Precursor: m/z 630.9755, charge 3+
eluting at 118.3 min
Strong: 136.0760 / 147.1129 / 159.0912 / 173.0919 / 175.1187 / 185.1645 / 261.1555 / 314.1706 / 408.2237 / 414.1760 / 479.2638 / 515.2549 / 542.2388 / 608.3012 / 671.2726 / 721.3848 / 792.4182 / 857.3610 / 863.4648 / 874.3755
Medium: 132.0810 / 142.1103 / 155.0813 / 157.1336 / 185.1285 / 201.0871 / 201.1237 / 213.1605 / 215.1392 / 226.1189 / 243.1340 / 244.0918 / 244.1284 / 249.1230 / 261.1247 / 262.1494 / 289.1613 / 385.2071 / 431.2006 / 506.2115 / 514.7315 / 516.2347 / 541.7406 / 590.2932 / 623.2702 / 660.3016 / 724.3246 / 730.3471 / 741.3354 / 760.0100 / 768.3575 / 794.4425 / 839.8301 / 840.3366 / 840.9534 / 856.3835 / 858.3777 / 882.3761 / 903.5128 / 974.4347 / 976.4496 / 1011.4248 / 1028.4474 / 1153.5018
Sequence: FEHQEWK[Carbamyl]AAIEAFNK
Assignment confidence: confident
PTMs: carbamylation on K7 | Formula: C87H123N23O25 | Theoretical neutral mass: 1889.9060 Da | Error: -0.7 ppm | Share of listed intensity explained: 67% | From protein: Signal recognition particle subunit SRP68 (SRP68, Q9UHB9) | Precursor neutral mass: 1889.905 Da
Ions assigned: 147.1129 = y(1); 261.1555 = y(2); 408.2237 = y(3); 479.2638 = y(4); 608.3012 = y(5); 721.3848 = y(6); 792.4182 = y(7); 863.4648 = y(8); 414.1760 = b(3); 542.2388 = b(4); 671.2726 = b(5); 857.3610 = b(6); 1028.4474 = b(7); 514.7315 = b(7)(2+); 244.1284 = y(2)-NH3; 590.2932 = y(5)-H2O; 840.3366 = b(6)-NH3; 1011.4248 = b(7)-NH3; 506.2115 = b(7)-NH3(2+); 541.7406 = b(8)-NH3(2+); 1153.5018 = b(9)-NH3; 249.1230 = a(2); 157.1336 = internal AI-CO; 173.0919 = internal EA-CO; 185.1285 = internal AI; 201.0871 = internal EA; 215.1392 = internal IE-CO; 243.1340 = internal IE; 314.1706 = internal AIE; 385.2071 = internal AAIE; 159.0912 = Imm-W

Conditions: The sample under study is from Homo sapiens. Recorded for this sample: strain: LoVo. Cleavage enzyme: trypsin. Peptide fragmentation: HCD.